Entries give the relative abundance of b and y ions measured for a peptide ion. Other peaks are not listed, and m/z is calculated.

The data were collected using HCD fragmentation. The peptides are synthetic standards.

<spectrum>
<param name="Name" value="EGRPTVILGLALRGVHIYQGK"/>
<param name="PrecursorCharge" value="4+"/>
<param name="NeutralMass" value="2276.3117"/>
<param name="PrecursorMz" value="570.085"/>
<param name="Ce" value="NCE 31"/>
<masses>147.1128 187.0713 204.1343 320.6743 332.1928 343.1725 373.2032 377.2163 433.7584 452.2700 462.2691 471.2771 495.2562 508.9718 541.2729 546.6665 557.3336 585.8408 595.0282 608.3402 621.3593 640.3413 677.9013 706.4120 745.3992 753.4254 762.9541 766.9672 835.4966 866.5094 919.5542 923.5309</masses>
<heights>8 2 7 3 7 1 2 7 2 13 3 11 17 19 9 3 5 5 2 8 23 66 11 100 6 48 50 9 9 3 1 7</heights>
<label>"y1" "b2" "y2" "b6++" "y3" "b3" "y6++" "b7++" "b8++" "y12+++" "b9++" "y13+++" "y4" "y14+++" "b5" "y15+++" "b16+++" "y10++" "b17+++" "y5" "y11++" "b6" "y12++" "y13++" "y6" "b7" "y14++" "b15++" "b16++" "b8" "y17++" "b9"</label>
</spectrum>

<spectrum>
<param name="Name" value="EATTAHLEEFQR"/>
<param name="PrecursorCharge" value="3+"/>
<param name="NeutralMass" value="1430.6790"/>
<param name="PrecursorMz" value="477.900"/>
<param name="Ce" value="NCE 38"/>
<masses>175.1190 201.0870 303.1775 450.2459 479.7407 515.2593 565.7831 579.2885 616.3069 708.3311 821.4152 958.4741 1029.5112</masses>
<heights>42 7 17 36 75 15 14 46 8 82 100 19 8</heights>
<label>"y1" "b2" "y2" "y3" "y7++" "y8++" "y9++" "y4" "y10++" "y5" "y6" "y7" "y8"</label>
</spectrum>

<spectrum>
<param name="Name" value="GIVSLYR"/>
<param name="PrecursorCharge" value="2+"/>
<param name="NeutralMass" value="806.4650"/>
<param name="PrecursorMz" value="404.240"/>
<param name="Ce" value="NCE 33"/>
<masses>171.1128 175.1190 270.1812 319.1870 338.1823 451.2664 538.2984 637.3668</masses>
<heights>30 24 2 2 10 19 98 100</heights>
<label>"b2" "y1" "b3" "y5++" "y2" "y3" "y4" "y5"</label>
</spectrum>

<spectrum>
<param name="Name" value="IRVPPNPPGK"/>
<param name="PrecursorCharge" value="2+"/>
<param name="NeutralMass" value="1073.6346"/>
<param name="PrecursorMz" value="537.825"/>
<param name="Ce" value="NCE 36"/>
<masses>147.1128 204.1343 270.1924 301.1870 339.2083 369.2609 398.2398 609.3355 677.4093 928.5363</masses>
<heights>20 8 11 18 5 8 55 3 100 3</heights>
<label>"y1" "y2" "b2" "y3" "b6++" "b3" "y4" "y6" "b6" "b9"</label>
</spectrum>

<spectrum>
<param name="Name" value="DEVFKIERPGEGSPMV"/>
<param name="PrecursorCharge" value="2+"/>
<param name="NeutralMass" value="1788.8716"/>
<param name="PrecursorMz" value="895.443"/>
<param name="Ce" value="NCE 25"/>
<masses>245.0768 249.1267 344.1452 346.1795 433.2115 490.2330 491.2137 619.3086 650.3399 650.8303 679.3409 722.8570 723.8741 732.3926 771.3834 773.3498 836.9036 837.9296 861.4352 929.4509 1017.5364 1058.4935 1171.5776 1299.6726 1300.6532 1444.7067 1446.7410</masses>
<heights>58 5 90 92 5 8 32 11 34 31 4 33 90 43 15 85 100 64 26 46 59 70 95 31 17 21 9</heights>
<label>"b2" "y2" "b3" "y3" "y4" "y5" "b4" "b5" "y12++" "b11++" "b12++" "b13++" "y13++" "b6" "b14++" "y8" "b15++" "y15++" "b7" "y9" "b8" "y10" "y11" "y12" "b11" "b13" "y13"</label>
</spectrum>

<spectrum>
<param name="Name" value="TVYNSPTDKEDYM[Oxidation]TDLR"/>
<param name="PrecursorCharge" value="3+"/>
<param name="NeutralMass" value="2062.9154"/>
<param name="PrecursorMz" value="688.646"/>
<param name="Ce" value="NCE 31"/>
<masses>175.1190 201.1234 288.2030 364.1867 403.2299 478.2296 504.2776 565.2617 593.7740 651.3130 701.8114 750.3378 793.8538 814.3763 850.8752 929.4033 932.4069 981.9411 1058.4459 1186.5409 1499.6682</masses>
<heights>14 61 63 6 6 4 10 3 6 10 6 72 44 11 32 9 100 3 13 6 3</heights>
<label>"y1" "b2" "y2" "b3" "y3" "b4" "y4" "b5" "y9++" "y5" "y11++" "y12++" "y13++" "y6" "y14++" "y7" "y15++" "y16++" "y8" "y9" "y12"</label>
</spectrum>

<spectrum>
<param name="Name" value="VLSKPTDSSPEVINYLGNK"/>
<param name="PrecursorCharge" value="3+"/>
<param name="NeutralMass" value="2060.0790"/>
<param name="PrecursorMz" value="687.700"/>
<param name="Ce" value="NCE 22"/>
<masses>147.1128 213.1598 261.1557 300.1918 318.1772 411.2294 431.2613 458.2427 460.7636 506.7691 571.2904 573.8113 594.3246 617.3273 620.8246 677.3666 708.3675 734.3881 815.9198 821.4516 828.4462 872.4618 881.4545 915.4782 920.5200 1049.5626 1141.5735 1146.6154 1240.6420</masses>
<heights>5 6 4 10 19 8 10 3 8 5 29 100 12 12 35 13 41 9 13 46 7 6 20 49 25 9 18 14 9</heights>
<label>"y1" "b2" "y2" "b3" "y3" "y7++" "y4" "b9++" "y8++" "b10++" "b11++" "y10++" "y5" "y11++" "b12++" "b13++" "y6" "b14++" "b15++" "y7" "b8" "b16++" "y16++" "b9" "y8" "y9" "b11" "y10" "b12"</label>
</spectrum>

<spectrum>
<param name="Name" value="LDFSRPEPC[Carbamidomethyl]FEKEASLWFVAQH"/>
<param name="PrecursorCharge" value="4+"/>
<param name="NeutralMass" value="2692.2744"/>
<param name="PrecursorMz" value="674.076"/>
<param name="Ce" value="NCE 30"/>
<masses>156.0768 227.6241 229.1183 284.1353 301.1583 355.1725 376.1867 394.1979 454.2408 463.2187 551.7529 601.3093 619.3198 625.2872 636.3050 658.3433 689.8085 692.3279 698.3314 716.3726 722.8646 753.8559 773.3723 780.3770 787.3886 796.3988 818.3772 822.3951 845.4152 853.8958 860.7374 876.4141 897.4118 900.4727 924.9406 942.4680 953.9538 987.5047 1037.9882 1046.9935 1058.5417 1102.4987 1120.5277 1187.5844 1249.5670 1378.6096 1444.7219 1506.7046 1635.7472 1706.7843</masses>
<heights>100 5 29 16 11 78 2 9 76 1 2 82 25 2 1 5 3 1 4 3 2 3 3 1 23 2 9 8 39 9 6 2 13 3 3 2 16 4 3 5 3 7 2 2 10 18 1 2 2 1</heights>
<label>"y1" "y4++" "b2" "y2" "y5++" "y3" "b3" "y6++" "y4" "b4" "b9++" "y5" "b5" "b10++" "b16+++" "y11++" "b11++" "y17+++" "b17+++" "b6" "y12++" "b12++" "y19+++" "b19+++" "y6" "y13++" "b13++" "y20+++" "b7" "b14++" "y21+++" "y14++" "b15++" "y7" "y15++" "b8" "b16++" "y8" "y17++" "b17++" "y9" "b9" "b18++" "y10" "b10" "b11" "y12" "b12" "b13" "b14"</label>
</spectrum>

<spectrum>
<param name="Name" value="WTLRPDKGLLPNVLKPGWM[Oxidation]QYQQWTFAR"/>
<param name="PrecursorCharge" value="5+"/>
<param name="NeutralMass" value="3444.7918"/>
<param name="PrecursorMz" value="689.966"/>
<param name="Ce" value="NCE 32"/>
<masses>175.1190 246.1561 247.6397 288.1343 340.6794 393.2245 394.2328 404.7086 426.5837 464.5980 477.7614 494.2722 497.6208 534.3035 535.3155 557.3195 590.8455 610.3647 629.3719 639.3719 680.3515 691.3983 696.3933 740.4101 745.9276 769.3992 783.0963 802.4696 808.4100 831.4351 837.4507 866.5170 880.1370 897.4941 936.4686 954.5156 1067.5996 1099.5320 1110.1116 1174.1409 1180.6837</masses>
<heights>18 13 3 7 3 40 10 1 1 3 3 100 2 7 2 8 24 1 1 3 74 10 13 8 17 6 14 13 39 1 5 6 3 3 16 2 5 4 2 1 20</heights>
<label>"y1" "y2" "y4++" "b2" "y5++" "y3" "b10+++" "y6++" "b11+++" "b12+++" "b8++" "y4" "b13+++" "b9++" "b14+++" "b4" "b10++" "b16+++" "b17+++" "b11++" "y5" "b18+++" "b12++" "b19+++" "b13++" "b6" "b20+++" "b14++" "y6" "y20+++" "b21+++" "b15++" "b22+++" "b7" "y7" "b8" "b9" "y8" "b19++" "b20++" "b10"</label>
</spectrum>

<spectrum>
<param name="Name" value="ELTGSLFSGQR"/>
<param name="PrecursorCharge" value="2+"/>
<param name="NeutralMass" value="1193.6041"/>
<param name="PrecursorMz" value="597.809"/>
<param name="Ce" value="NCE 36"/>
<masses>175.1190 243.1339 303.1775 344.1816 360.1990 447.2310 488.2351 594.2994 707.3835 794.4155 851.4370 952.4847</masses>
<heights>16 23 2 1 17 54 2 100 45 35 72 88</heights>
<label>"y1" "b2" "y2" "b3" "y3" "y4" "b5" "y5" "y6" "y7" "y8" "y9"</label>
</spectrum>

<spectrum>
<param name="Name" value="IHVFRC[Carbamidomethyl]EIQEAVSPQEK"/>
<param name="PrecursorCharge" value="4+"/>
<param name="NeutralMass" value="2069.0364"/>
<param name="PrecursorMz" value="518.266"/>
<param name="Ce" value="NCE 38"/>
<masses>147.1128 251.1503 276.1554 294.6530 350.2187 404.2140 407.2130 471.7343 501.2667 528.2764 588.2988 592.3057 653.3882 656.8270 687.3672 758.4043 887.4469 942.4614 1055.5455 1183.6041 1312.6467</masses>
<heights>13 92 20 7 29 12 5 66 100 38 83 38 2 20 30 6 2 43 25 6 2</heights>
<label>"y1" "b2" "y2" "y5++" "b3" "y3" "b6++" "b7++" "y4" "b8++" "y5" "b9++" "b5" "b10++" "y6" "y7" "y8" "b7" "b8" "b9" "b10"</label>
</spectrum>

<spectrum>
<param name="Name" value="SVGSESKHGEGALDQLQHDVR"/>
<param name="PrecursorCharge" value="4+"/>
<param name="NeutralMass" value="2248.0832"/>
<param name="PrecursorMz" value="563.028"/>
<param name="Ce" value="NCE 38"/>
<masses>175.1190 187.1077 195.1108 244.1292 263.6403 274.1874 384.2116 389.2143 505.7543 525.5939 526.2732 562.2964 568.2922 597.3029 626.3256 654.3318 669.3277 677.8153 688.3349 719.3577 767.4158 787.8871 895.4506 895.4744 1010.5014 1123.5854 1251.6440 1437.7081</masses>
<heights>26 27 1 6 9 100 4 16 6 3 34 2 2 5 6 33 2 2 11 7 19 14 12 12 12 3 3 3</heights>
<label>"y1" "b2" "y3++" "b3" "y4++" "y2" "y6++" "y3" "y8++" "y14+++" "y4" "y9++" "y15+++" "y16+++" "y11++" "y5" "y18+++" "b14++" "y19+++" "y13++" "y6" "y14++" "y16++" "y7" "y8" "y9" "y11" "y13"</label>
</spectrum>